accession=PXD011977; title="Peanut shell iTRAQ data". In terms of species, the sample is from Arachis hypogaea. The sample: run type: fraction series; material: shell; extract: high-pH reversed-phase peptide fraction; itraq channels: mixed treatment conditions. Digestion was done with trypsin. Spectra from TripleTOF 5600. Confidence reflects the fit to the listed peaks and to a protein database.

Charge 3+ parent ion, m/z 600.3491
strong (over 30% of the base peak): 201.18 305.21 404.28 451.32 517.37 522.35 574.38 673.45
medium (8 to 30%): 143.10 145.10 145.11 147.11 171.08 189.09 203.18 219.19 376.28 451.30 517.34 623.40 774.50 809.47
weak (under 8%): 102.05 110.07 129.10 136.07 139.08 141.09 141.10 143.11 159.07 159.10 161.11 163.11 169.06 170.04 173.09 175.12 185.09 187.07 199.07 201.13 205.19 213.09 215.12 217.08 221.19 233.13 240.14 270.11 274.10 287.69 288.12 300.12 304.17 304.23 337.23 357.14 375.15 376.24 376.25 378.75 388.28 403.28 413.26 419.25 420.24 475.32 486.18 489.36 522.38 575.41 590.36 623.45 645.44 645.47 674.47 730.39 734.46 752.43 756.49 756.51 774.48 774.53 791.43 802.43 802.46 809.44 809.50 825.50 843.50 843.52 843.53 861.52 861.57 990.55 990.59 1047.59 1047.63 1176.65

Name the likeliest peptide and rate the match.
(+304.21)-VIGVTSEGETAK(+304.21)
How sure: very high, 99%

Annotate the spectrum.
E immonium: 102.05
internal TA-28: 145.10
internal EG-28: 159.07
internal EG-18: 169.06
internal TS-18: 171.08
internal TA: 173.09
internal EG: 187.07
internal TS: 189.09
internal SE-18: 199.07
internal SE: 217.08
internal SEG: 274.10
internal TSEG: 375.15
a1: 376.28
b1: 404.28
y1: 451.32
a2: 489.36
b2: 517.37
y2: 522.35
b3: 574.38
y3: 623.40
b4: 673.45
y4: 752.43
b5-18: 756.49
b5: 774.50
y5: 809.47
b6-18: 843.52
b6: 861.52
b7: 990.59
b8: 1047.59
b9: 1176.65

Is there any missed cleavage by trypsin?
None present.

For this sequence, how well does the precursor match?
Error -2.4 ppm vs. calculated m/z 600.3505.

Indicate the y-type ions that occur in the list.
y1, y2, y3, y4 and y5.